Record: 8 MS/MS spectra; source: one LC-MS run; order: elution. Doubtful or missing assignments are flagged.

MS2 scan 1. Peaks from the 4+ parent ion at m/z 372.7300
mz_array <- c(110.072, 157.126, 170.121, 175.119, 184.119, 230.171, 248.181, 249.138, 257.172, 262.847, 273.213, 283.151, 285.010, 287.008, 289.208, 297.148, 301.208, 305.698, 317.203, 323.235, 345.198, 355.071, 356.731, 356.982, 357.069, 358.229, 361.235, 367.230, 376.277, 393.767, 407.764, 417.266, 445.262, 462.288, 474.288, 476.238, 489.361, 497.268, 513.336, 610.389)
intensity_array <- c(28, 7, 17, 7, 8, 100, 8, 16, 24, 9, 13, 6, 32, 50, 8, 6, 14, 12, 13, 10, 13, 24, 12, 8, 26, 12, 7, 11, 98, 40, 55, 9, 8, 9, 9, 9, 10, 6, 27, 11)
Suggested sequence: [TMT6plex]-SM[Oxidation]GK[TMT6plex]PHK[TMT6plex]
Probability correct: 55%
Observed mass: 1486.891 Da
Fragment ions: {"whole tag": 230.171, "y1+": 376.277, "imm. H": 110.072, "y2+": 513.336, "y2++": 257.172, "b1+": 317.203, "y3++": 305.698, "p-CH4SO++++": 356.731, "y3+": 610.389, "a1+": 289.208, "p-CH4SO++++ isotope": 356.982}

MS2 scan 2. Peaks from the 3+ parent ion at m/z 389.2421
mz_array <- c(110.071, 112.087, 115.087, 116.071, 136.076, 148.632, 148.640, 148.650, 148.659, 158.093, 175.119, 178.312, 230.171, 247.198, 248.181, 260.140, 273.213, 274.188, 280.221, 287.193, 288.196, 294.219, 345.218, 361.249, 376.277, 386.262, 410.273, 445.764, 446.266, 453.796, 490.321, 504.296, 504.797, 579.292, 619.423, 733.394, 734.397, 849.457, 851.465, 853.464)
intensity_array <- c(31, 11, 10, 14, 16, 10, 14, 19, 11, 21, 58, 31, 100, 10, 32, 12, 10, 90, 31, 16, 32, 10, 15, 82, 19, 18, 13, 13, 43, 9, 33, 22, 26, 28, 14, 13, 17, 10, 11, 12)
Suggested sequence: unknown
Observed mass: 1164.704 Da

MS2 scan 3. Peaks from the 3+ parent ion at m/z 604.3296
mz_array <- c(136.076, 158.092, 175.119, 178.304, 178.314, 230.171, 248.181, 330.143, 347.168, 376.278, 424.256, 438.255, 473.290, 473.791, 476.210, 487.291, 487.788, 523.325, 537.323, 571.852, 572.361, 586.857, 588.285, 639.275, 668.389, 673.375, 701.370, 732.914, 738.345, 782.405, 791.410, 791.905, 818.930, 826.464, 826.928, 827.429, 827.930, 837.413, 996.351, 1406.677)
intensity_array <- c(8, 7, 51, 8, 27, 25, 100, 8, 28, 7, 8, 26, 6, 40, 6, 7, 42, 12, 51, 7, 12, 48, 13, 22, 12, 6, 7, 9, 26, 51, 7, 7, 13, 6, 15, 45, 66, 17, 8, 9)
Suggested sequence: none found
Observed mass: 1809.967 Da

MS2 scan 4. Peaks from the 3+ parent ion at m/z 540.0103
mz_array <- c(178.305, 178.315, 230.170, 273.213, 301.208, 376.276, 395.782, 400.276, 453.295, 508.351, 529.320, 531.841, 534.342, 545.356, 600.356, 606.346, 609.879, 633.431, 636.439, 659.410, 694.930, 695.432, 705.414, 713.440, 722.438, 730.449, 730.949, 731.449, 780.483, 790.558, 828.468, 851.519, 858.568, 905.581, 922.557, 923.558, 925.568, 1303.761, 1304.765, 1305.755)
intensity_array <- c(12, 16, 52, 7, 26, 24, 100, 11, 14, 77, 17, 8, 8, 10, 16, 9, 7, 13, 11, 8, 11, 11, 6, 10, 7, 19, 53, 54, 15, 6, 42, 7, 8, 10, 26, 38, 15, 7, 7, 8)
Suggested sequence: unknown
Observed mass: 1617.009 Da

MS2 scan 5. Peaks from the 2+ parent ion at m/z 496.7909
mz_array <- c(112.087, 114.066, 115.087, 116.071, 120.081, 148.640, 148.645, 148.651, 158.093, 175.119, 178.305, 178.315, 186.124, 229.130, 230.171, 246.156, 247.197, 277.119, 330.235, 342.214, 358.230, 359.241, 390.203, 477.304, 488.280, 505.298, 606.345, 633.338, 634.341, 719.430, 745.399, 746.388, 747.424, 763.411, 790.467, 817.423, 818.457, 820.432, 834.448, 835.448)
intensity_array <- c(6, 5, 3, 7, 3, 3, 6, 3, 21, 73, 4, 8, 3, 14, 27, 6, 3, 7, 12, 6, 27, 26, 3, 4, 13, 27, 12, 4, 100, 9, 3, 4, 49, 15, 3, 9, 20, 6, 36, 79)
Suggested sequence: unknown
Observed mass: 991.567 Da

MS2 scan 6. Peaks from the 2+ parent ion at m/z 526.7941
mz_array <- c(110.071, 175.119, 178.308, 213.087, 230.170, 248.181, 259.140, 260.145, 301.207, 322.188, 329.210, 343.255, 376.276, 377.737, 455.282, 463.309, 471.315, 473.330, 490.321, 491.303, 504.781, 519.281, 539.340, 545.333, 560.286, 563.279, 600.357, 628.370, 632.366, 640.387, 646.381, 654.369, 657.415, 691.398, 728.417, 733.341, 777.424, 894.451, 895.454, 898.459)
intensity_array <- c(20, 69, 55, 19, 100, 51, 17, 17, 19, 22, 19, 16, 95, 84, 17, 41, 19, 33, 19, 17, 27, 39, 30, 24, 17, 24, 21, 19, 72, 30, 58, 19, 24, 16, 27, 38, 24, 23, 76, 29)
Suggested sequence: [TMT6plex]-AMLTMTR
Probability correct: 70%
Observed mass: 1051.574 Da
Fragment ions: {"whole tag": 230.170, "y1+": 175.119, "b4+": 646.381, "b5+": 777.424, "b3+": 545.333, "b4-H2O+": 628.370, "b1+": 301.207, "y2-NH3+": 259.140}

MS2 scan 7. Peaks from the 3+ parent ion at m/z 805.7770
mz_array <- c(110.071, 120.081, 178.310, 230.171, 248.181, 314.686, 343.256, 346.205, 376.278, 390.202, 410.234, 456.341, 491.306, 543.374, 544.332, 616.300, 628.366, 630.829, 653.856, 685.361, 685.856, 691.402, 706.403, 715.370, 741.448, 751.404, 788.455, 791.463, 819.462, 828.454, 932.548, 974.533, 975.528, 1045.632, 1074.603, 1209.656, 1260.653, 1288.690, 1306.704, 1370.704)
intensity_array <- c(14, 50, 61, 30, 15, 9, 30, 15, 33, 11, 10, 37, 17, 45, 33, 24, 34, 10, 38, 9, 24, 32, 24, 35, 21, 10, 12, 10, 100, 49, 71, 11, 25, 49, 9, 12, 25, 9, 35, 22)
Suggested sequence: none found
Observed mass: 2414.309 Da

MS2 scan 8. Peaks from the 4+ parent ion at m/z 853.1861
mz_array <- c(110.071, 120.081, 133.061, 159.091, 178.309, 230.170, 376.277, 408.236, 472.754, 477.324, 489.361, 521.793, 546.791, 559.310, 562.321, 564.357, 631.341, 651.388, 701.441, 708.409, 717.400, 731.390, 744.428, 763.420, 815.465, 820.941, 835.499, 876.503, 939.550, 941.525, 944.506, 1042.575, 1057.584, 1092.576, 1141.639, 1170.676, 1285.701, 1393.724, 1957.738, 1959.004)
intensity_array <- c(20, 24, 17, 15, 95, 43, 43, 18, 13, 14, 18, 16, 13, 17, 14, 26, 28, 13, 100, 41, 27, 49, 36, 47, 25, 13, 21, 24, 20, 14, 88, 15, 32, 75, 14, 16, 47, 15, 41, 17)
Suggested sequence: [TMT6plex]-SWQLAEILDPSQC[Carbamidomethyl]FQATLPDTAGSSTK[TMT6plex]
Probability correct: 90%
Observed mass: 3408.715 Da | Order not shown by the fragments: S1-Q3, P10-L18, P19-A22
Fragment ions: {"b6+": 944.506, "y9+": 1092.576, "b9+": 1285.701, "y1+": 376.277, "whole tag": 230.170, "y5+": 708.409, "b4+": 744.428, "b7+": 1057.584, "b3+": 631.341, "y3+": 564.357, "b5+": 815.465, "imm. F": 120.081, "b8+": 1170.676, "imm. W": 159.091, "y2+": 477.324, "y4+": 651.388, "y9++": 546.791}

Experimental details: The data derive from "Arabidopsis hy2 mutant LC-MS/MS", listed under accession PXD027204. Source species: Arabidopsis thaliana. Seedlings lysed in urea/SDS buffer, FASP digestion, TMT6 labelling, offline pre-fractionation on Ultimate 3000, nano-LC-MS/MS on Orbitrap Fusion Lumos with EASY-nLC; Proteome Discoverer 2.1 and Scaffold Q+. Sample details: strain: Col-4; material: seedlings; genotype: wild type; medium: half-strength Murashige and Skoog, 1% sucrose, agar; fraction: 5. Digestion of the proteins employed trypsin. Instrument: Orbitrap Fusion Lumos; fragmentation: HCD.